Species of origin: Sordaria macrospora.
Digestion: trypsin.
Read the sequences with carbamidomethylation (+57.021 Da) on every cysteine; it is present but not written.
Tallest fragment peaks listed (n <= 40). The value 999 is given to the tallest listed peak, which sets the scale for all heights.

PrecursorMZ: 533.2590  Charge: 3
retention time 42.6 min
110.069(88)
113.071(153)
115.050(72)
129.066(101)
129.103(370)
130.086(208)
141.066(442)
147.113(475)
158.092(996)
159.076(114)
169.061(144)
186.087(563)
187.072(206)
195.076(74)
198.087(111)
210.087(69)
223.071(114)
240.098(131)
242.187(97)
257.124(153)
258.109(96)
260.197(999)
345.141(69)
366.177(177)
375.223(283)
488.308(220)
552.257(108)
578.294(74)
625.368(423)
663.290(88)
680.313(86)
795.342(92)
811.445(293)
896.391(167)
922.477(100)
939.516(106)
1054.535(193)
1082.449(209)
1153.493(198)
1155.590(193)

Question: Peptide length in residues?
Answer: Number of residues: 14.

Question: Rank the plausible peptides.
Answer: NAAGETDQWHIDLK [0.99]

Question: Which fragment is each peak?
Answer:
260.197 → y2+
158.092 → a2+
186.087 → b2+
147.113 → y1+
625.368 → y5+
129.103 → y1-H2O+
811.445 → y6+
375.223 → y3+
488.308 → y4+
130.086 → y1-NH3+
187.072 → internal GE
1155.590 → y9+
1054.535 → y8+
366.177 → internal HID
257.124 → b3+
169.061 → b2-NH3+
240.098 → b3-NH3+
159.076 → internal GE-CO
552.257 → internal WHID
129.066 → internal AG
922.477 → y7-NH3+
242.187 → y2-H2O+
258.109 → internal AGE
578.294 → y9++
345.141 → internal TDQ

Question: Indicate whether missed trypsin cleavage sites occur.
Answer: None.

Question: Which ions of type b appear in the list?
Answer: b2 and b3.

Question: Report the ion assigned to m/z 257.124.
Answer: Assignment for m/z 257.124: b3+, i.e. the first 3 residues (NAA), charge 1+.